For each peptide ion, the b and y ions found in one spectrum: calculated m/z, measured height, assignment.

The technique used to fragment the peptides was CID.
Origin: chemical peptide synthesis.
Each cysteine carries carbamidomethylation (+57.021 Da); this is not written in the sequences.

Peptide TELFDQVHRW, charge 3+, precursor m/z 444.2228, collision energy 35
m/z 231.098 (I=0.14) "b2"
m/z 344.182 (I=0.02) "b3"
m/z 361.198 (I=0.01) "y2"
m/z 363.196 (I=0.02) "y5^2+"
m/z 420.709 (I=0.03) "y6^2+"
m/z 494.243 (I=0.13) "y7^2+"
m/z 498.257 (I=0.02) "y3"
m/z 550.785 (I=1.00) "y8^2+"
m/z 606.277 (I=0.02) "b5"
m/z 615.307 (I=0.05) "y9^2+"

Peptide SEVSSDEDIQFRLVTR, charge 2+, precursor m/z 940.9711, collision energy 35
m/z 316.150 (I=0.01) "b3"
m/z 375.235 (I=0.03) "y3"
m/z 403.182 (I=0.01) "b4"
m/z 488.319 (I=0.09) "y4"
m/z 490.214 (I=0.02) "b5"
m/z 516.819 (I=0.88) "y8^2+"
m/z 574.333 (I=0.19) "y9^2+"
m/z 605.241 (I=0.02) "b6"
m/z 638.854 (I=1.00) "y10^2+"
m/z 644.420 (I=0.03) "y5"
m/z 696.367 (I=0.07) "y11^2+"
m/z 697.315 (I=0.02) "b12^2+"
m/z 734.284 (I=0.02) "b7"
m/z 739.884 (I=0.07) "y12^2+"
m/z 753.857 (I=0.03) "b13^2+"
m/z 783.400 (I=0.08) "y13^2+"
m/z 791.489 (I=0.02) "y6"
m/z 803.391 (I=0.02) "b14^2+"
m/z 832.934 (I=0.81) "y14^2+"
m/z 849.311 (I=0.14) "b8"
m/z 853.915 (I=0.02) "b15^2+"
m/z 897.455 (I=0.23) "y15^2+"
m/z 919.547 (I=0.31) "y7"
m/z 1032.631 (I=0.27) "y8"
m/z 1090.453 (I=0.02) "b10"
m/z 1147.658 (I=0.03) "y9"
m/z 1237.522 (I=0.01) "b11"
m/z 1276.701 (I=0.01) "y10"
m/z 1393.623 (I=0.05) "b12"
m/z 1506.707 (I=0.04) "b13"
m/z 1605.776 (I=0.05) "b14"
m/z 1706.823 (I=0.05) "b15"

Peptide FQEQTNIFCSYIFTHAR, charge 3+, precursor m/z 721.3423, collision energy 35
m/z 276.134 (I=0.10) "b2"
m/z 383.215 (I=0.01) "y3"
m/z 405.177 (I=0.03) "b3"
m/z 484.263 (I=0.03) "y4"
m/z 533.235 (I=0.01) "b4"
m/z 577.774 (I=0.02) "y9^2+"
m/z 631.331 (I=0.06) "y5"
m/z 634.283 (I=0.01) "b5"
m/z 651.308 (I=0.05) "y10^2+"
m/z 707.850 (I=0.02) "y11^2+"
m/z 744.415 (I=0.04) "y6"
m/z 764.872 (I=0.04) "y12^2+"
m/z 815.396 (I=0.17) "y13^2+"
m/z 861.410 (I=0.02) "b7"
m/z 879.425 (I=0.19) "y14^2+"
m/z 907.478 (I=0.01) "y7"
m/z 943.946 (I=1.00) "y15^2+"
m/z 994.510 (I=0.02) "y8"
m/z 1007.976 (I=0.01) "y16^2+"
m/z 1008.479 (I=0.01) "b8"
m/z 1154.541 (I=0.02) "y9"
m/z 1301.609 (I=0.02) "y10"

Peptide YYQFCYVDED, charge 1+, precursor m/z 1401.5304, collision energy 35
m/z 602.261 (I=0.03) "b4"
m/z 762.292 (I=0.11) "b5"
m/z 800.277 (I=0.11) "y6"
m/z 925.355 (I=0.31) "b6"
m/z 947.345 (I=0.11) "y7"
m/z 1024.423 (I=0.69) "b7"
m/z 1075.404 (I=0.11) "y8"
m/z 1139.450 (I=0.38) "b8"
m/z 1268.493 (I=1.00) "b9"

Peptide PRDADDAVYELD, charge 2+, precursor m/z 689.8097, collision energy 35
m/z 247.129 (I=0.12) "y2"
m/z 254.161 (I=0.01) "b2"
m/z 376.171 (I=0.04) "y3"
m/z 420.696 (I=0.02) "b8^2+"
m/z 440.225 (I=0.02) "b4"
m/z 502.228 (I=0.12) "b9^2+"
m/z 539.235 (I=0.22) "y4"
m/z 555.252 (I=0.10) "b5"
m/z 566.749 (I=0.82) "b10^2+"
m/z 623.291 (I=0.78) "b11^2+"
m/z 638.303 (I=0.03) "y5"
m/z 670.279 (I=0.13) "b6"
m/z 709.340 (I=0.02) "y6"
m/z 741.316 (I=0.13) "b7"
m/z 824.367 (I=0.02) "y7"
m/z 840.385 (I=1.00) "b8"
m/z 1003.448 (I=0.37) "b9"
m/z 1132.491 (I=0.54) "b10"

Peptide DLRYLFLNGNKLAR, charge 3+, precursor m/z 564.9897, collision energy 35
m/z 175.119 (I=0.04) "y1"
m/z 246.156 (I=0.09) "y2"
m/z 301.193 (I=0.04) "y5^2+"
m/z 329.703 (I=0.13) "y6^2+"
m/z 359.240 (I=0.26) "y3"
m/z 385.219 (I=0.09) "b3"
m/z 386.725 (I=0.13) "y7^2+"
m/z 443.267 (I=0.13) "y8^2+"
m/z 461.263 (I=0.04) "b7^2+"
m/z 487.335 (I=0.17) "y4"
m/z 516.801 (I=0.13) "y9^2+"
m/z 518.285 (I=0.09) "b8^2+"
m/z 546.795 (I=1.00) "b9^2+"
m/z 548.283 (I=0.17) "b4"
m/z 601.378 (I=0.13) "y5"
m/z 654.875 (I=0.13) "y11^2+"
m/z 658.399 (I=0.39) "y6"
m/z 661.367 (I=0.30) "b5"
m/z 667.864 (I=0.04) "b11^2+"
m/z 724.406 (I=0.17) "b12^2+"
m/z 732.925 (I=0.09) "y12^2+"
m/z 759.925 (I=0.09) "b13^2+"
m/z 772.442 (I=0.43) "y7"
m/z 808.435 (I=0.52) "b6"
m/z 885.526 (I=0.09) "y8"
m/z 921.519 (I=0.22) "b7"
m/z 1035.562 (I=0.04) "b8"

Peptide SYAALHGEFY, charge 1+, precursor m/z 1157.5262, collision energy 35
m/z 393.177 (I=0.03) "b4"
m/z 506.261 (I=0.03) "b5"
m/z 643.320 (I=0.44) "b6"
m/z 652.273 (I=0.47) "y5"
m/z 700.341 (I=0.17) "b7"
m/z 765.357 (I=0.13) "y6"
m/z 829.384 (I=0.70) "b8"
m/z 836.394 (I=0.11) "y7"
m/z 907.431 (I=0.14) "y8"
m/z 976.452 (I=1.00) "b9"

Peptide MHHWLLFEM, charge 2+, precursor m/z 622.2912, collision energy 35
m/z 269.107 (I=0.04) "b2"
m/z 279.101 (I=0.06) "y2"
m/z 406.166 (I=0.05) "b3"
m/z 409.710 (I=0.02) "b6^2+"
m/z 426.169 (I=0.10) "y3"
m/z 483.244 (I=0.10) "b7^2+"
m/z 539.253 (I=0.25) "y4"
m/z 547.766 (I=1.00) "b8^2+"
m/z 556.771 (I=0.05) "y8^2+"
m/z 592.245 (I=0.04) "b4"
m/z 652.337 (I=0.02) "y5"
m/z 705.329 (I=0.18) "b5"
m/z 818.413 (I=0.28) "b6"
m/z 838.417 (I=0.02) "y6"
m/z 965.481 (I=0.28) "b7"
m/z 975.476 (I=0.05) "y7"
m/z 1094.524 (I=0.07) "b8"

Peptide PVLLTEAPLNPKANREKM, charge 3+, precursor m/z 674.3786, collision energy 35
m/z 197.128 (I=0.03) "b2"
m/z 310.213 (I=0.09) "b3"
m/z 339.174 (I=0.12) "y5^2+"
m/z 423.297 (I=0.06) "b4"
m/z 438.740 (I=0.03) "y7^2+"
m/z 487.266 (I=0.02) "y8^2+"
m/z 524.344 (I=0.04) "b5"
m/z 544.287 (I=0.03) "y9^2+"
m/z 563.297 (I=0.02) "y4"
m/z 600.830 (I=0.09) "y10^2+"
m/z 637.379 (I=0.04) "b12^2+"
m/z 649.356 (I=0.18) "y11^2+"
m/z 653.387 (I=0.09) "b6"
m/z 684.874 (I=0.23) "y12^2+"
m/z 724.424 (I=0.03) "b7"
m/z 729.919 (I=0.01) "b14^2+"
m/z 748.377 (I=0.03) "y6"
m/z 749.396 (I=0.32) "y13^2+"
m/z 799.920 (I=0.40) "y14^2+"
m/z 807.970 (I=0.01) "b15^2+"
m/z 821.477 (I=0.06) "b8"
m/z 856.462 (I=0.31) "y15^2+"
m/z 872.491 (I=0.03) "b16^2+"
m/z 876.472 (I=0.01) "y7"
m/z 913.004 (I=1.00) "y16^2+"
m/z 936.539 (I=0.17) "b17^2+"
m/z 962.538 (I=0.05) "y17^2+"
m/z 973.525 (I=0.03) "y8"